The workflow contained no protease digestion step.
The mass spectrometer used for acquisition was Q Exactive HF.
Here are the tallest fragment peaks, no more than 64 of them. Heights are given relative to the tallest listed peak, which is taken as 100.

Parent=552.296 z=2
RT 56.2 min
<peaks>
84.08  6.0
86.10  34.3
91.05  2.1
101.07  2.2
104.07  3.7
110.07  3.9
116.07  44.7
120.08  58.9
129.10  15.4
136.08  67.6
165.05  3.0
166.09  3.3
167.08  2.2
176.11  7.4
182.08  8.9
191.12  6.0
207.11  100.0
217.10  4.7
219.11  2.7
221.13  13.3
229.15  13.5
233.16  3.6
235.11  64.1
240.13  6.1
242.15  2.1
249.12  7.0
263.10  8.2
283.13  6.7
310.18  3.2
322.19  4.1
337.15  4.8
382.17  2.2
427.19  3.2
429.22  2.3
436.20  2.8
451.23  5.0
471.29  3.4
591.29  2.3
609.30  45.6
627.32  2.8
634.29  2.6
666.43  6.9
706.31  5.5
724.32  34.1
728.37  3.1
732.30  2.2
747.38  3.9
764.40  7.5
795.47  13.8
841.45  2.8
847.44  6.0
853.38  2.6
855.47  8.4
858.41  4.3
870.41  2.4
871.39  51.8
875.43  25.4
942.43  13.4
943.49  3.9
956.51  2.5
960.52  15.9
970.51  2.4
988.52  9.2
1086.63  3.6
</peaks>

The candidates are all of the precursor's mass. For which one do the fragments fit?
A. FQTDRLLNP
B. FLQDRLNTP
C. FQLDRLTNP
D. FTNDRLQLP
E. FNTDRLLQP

FTNDRLQLP, choice D.

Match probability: 0.99
Marked peaks:
116.07,y(1)
229.15,y(2)
855.47,y(7)
956.51,y(8)
249.12,b(2)
634.29,b(5)
747.38,b(6)
875.43,b(7)
988.52,b(8)
858.41,b(7)-NH3
429.22,b(7)-H2O++
970.51,b(8)-H2O
221.13,a(2)
847.44,a(7)
960.52,a(8)
86.10,imm. L/I
101.07,imm. Q
120.08,imm. F